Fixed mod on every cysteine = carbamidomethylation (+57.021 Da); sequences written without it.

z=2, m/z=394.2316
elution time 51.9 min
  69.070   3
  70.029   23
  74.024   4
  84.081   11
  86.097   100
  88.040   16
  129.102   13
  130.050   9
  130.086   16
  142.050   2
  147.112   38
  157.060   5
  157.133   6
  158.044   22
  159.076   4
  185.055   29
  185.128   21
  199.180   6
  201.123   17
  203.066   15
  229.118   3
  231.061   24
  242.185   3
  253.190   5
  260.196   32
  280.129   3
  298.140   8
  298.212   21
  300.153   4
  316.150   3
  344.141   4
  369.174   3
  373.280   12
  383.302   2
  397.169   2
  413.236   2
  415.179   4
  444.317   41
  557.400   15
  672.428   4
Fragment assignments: imm L/I (86.097) | y4 (444.317) | y1 (147.112) | y2 (260.196) | b2 (231.061) | int. IA (185.128) | int. IAL (298.212) | int. DI-CO (201.123) | a1 (88.040) | y1-NH3 (130.086) | a2 (203.066) | y5 (557.400) | y1-H2O (129.102) | y3 (373.280) | imm K-NH3 (84.081) | int. IA-CO (157.133) | b4 (415.179) | b3 (344.141) | y6 (672.428) | int. DIA (300.153) | y2-H2O (242.185) | int. DI (229.118) | a3 (316.150) | b4-H2O (397.169) | int. DIAL (413.236)
Best hit: N[+0.9840]DIALIK, toss-up, 50% or N[+0.9840]DIALLK, toss-up, 50%
Leucine and isoleucine cannot be told apart here.

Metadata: enzyme=trypsin. Source instrument: Q Exactive HF.